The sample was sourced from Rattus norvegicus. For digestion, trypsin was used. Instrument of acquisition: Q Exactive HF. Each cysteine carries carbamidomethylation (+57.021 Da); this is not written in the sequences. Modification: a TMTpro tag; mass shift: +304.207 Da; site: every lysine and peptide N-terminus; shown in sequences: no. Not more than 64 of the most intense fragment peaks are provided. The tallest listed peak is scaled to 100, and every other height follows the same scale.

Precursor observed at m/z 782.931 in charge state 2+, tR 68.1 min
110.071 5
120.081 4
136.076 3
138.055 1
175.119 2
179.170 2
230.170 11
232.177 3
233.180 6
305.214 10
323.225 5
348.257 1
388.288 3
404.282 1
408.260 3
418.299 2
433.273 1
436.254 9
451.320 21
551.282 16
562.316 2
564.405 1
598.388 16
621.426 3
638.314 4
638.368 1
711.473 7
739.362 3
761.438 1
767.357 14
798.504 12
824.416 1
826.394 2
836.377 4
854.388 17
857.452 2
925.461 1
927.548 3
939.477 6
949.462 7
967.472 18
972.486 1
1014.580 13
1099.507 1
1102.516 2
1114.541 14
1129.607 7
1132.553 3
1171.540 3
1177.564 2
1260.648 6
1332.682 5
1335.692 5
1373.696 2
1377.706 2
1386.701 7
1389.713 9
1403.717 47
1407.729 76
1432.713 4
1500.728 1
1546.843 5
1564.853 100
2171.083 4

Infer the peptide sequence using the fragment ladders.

Precursor: m/z 782.931; charge: 2+; neutral mass: 1563.847 Da.

We read the y series from the C-terminus, starting from water plus a proton (19.018):
y1 451.320: +432.302 = K(+304.21)
y2 598.388: +147.068 = F
y3 711.473: +113.085 = L/I
y4 798.504: +87.031 = S
y5 927.548: +129.044 = E
y6 1014.580: +87.032 = S
y7 1129.607: +115.027 = D
MH+ - last y ion: 435.25 = M with the terminal +304.21

We read the b series from the N-terminus, starting from a proton (1.007):
b1 436.254: +435.247 = M with the terminal +304.21
b2 551.282: +115.028 = D
b3 638.314: +87.032 = S
b4 767.357: +129.043 = E
b5 854.388: +87.031 = S
b6 967.472: +113.084 = L/I
b7 1114.541: +147.069 = F
The whole peptide (MH+ - H2O) lies 432.30 above the last b ion, matching K(+304.21)

Match = MDSESLFK, mass (calc.) = 1563.846 Da. These steps cannot tell L from I.

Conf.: very strong, 99%
Ions assigned:
mz,ion
120.081,imm(F)
305.214,tag ion
408.260,a1
436.254,b1
451.320,y1
551.282,b2
598.388,y2
638.314,b3
711.473,y3
739.362,a4
767.357,b4
798.504,y4
826.394,a5
836.377,b5-H2O
854.388,b5
927.548,y5
939.477,a6
949.462,b6-H2O
967.472,b6
1014.580,y6
1114.541,b7
1129.607,y7
1564.853,parent